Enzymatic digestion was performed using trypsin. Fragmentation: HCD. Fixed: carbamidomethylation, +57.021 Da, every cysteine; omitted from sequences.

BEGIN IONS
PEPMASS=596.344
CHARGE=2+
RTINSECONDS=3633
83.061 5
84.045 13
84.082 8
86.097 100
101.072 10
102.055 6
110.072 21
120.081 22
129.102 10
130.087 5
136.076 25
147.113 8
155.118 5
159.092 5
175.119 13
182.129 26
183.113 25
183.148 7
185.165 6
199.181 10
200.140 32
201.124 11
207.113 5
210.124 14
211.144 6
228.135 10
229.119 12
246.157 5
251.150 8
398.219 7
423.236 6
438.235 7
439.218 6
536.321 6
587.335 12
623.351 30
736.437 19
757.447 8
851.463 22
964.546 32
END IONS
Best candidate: QVLDISITFR (prob. 99%)
Modified residues: none; Share of listed intensity explained: 69%; Cleavages seen: 7 of 9; Neutral mass: 1190.673 Da; Order not fixed by the main ion series: Q1-V2, T8-F9
Fragment ions: 84.05 Q-NH3 immonium, 86.10 L/I immonium, 101.07 a1, 120.08 F immonium, 175.12 y1, 183.11 internal-IS-H2O, 200.14 a2, 201.12 internal-IS, 210.12 b2-H2O, 228.14 b2, 229.12 internal-LD, 423.24 y3, 438.24 b4-H2O, 439.22 b4-NH3, 536.32 y4, 587.34 prec-H2O^2+, 623.35 y5, 736.44 y6, 851.46 y7, 964.55 y8